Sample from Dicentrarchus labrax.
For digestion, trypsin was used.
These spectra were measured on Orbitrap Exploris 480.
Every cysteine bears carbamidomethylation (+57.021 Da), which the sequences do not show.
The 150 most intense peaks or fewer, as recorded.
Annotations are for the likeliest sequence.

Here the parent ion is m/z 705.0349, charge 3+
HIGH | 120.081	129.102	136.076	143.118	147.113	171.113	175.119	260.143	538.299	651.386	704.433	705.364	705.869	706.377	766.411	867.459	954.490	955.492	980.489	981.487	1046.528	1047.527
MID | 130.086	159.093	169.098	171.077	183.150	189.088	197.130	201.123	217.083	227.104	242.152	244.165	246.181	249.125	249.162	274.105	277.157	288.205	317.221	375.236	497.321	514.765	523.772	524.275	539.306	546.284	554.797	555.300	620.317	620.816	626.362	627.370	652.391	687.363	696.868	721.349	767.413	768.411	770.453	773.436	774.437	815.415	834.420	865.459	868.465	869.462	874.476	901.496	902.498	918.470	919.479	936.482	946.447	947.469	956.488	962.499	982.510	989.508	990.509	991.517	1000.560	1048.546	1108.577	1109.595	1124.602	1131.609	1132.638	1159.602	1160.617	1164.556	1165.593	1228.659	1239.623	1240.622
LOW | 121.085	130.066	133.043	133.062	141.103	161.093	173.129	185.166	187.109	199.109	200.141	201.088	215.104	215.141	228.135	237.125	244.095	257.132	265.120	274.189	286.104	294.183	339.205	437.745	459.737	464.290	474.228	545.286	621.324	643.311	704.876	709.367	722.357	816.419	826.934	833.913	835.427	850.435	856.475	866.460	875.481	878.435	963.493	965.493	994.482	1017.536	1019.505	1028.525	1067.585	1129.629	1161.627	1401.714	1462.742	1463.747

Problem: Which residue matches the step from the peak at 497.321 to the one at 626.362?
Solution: Gap of 129.041 observed, consistent with residue mass 129.043 for glutamate (E).

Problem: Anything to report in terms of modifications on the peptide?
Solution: Modifications to report: none.

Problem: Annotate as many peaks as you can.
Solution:
  954.490 y8
  1046.528 b9
  120.081 b2-NH3++
  766.411 y6
  136.076 imm. Y
  538.299 y4
  1047.527 b9 M+1
  867.459 y7
  651.386 y5
  955.492 y8 M+1
  143.118 int GL-CO
  171.113 int GL
  175.119 y1
  989.508 b8
  626.362 b5
  620.317 y11++
  773.436 b6
  767.413 y6 M+1
  1159.602 b10
  1239.623 y11
  868.465 y7 M+1
  249.162 b4++
  652.391 y5 M+1
  620.816 y11++ M+1
  375.236 y3
  201.123 int LS
  956.488 y8 M+2
  990.509 b8 M+1
  1240.622 y11 M+1
  497.321 b4
  539.306 y4 M+1
  874.476 b7
  1124.602 y10
  249.125 int FT
  217.083 int TD
  936.482 y8-H2O
  189.088 int ST
  768.411 y6 M+2
  523.772 b9++
  274.105 int TDG
  171.077 int ST-H2O
  242.152 int LQ
  627.370 b5 M+1
  277.157 int IY
  524.275 b9++ M+1
  514.765 b9-H2O++
  869.462 y7 M+2
  774.437 b6 M+1
  991.517 b8 M+2
  621.324 y11++ M+2
  173.129 int LS-CO
  850.435 y7-NH3
  1028.525 b9-H2O
  437.745 b7++
  161.093 int ST-CO
  274.189 y2
  856.475 b7-H2O
  875.481 b7 M+1
  1067.585 y9
  265.120 int YT
  237.125 int YT-CO

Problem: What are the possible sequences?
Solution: VRLQEFTDGLSTDIYTVR
ID confidence: near certain

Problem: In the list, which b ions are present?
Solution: b4, b5, b6, b7, b8, b9 and b10.